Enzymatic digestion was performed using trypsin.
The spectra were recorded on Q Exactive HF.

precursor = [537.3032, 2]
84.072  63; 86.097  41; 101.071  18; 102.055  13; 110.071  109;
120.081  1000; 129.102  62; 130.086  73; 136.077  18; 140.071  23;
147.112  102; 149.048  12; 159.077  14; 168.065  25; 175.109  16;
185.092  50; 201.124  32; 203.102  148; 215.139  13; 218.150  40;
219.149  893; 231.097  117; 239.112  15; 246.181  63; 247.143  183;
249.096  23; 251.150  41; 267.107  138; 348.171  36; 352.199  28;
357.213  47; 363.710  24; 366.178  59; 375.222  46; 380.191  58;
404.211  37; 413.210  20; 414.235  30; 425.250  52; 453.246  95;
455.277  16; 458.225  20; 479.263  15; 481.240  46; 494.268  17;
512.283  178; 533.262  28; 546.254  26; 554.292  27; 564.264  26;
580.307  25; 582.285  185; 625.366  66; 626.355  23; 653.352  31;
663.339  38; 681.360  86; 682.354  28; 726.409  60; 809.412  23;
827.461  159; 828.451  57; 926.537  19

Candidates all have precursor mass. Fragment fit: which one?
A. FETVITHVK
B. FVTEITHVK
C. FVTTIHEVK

Option C: FVTTIHEVK.

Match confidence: 99%
Fragment assignments:
- 147.112: y1
- 246.181: y2
- 375.222: y3
- 512.283: y4
- 625.366: y5
- 726.409: y6
- 363.710: y6(2+)
- 827.461: y7
- 414.235: y7(2+)
- 926.537: y8
- 247.143: b2
- 129.102: y1-H2O
- 130.086: y1-NH3
- 357.213: y3-H2O
- 494.268: y4-H2O
- 681.360: b6-H2O
- 219.149: a2
- 175.109: TT-CO internal
- 185.092: TT-H2O internal
- 201.124: VT internal
- 203.102: TT internal
- 215.139: TI internal
- 239.112: HE-CO internal
- 249.096: HE-H2O internal
- 251.150: IH internal
- 267.107: HE internal
- 352.199: TIH internal
- 366.178: HEV internal
- 380.191: IHE internal
- 453.246: TTIH internal
- 479.263: IHEV internal
- 481.240: TIHE internal
- 86.097: imm(L/I)
- 102.055: imm(E)
- 110.071: imm(H)
- 120.081: imm(F)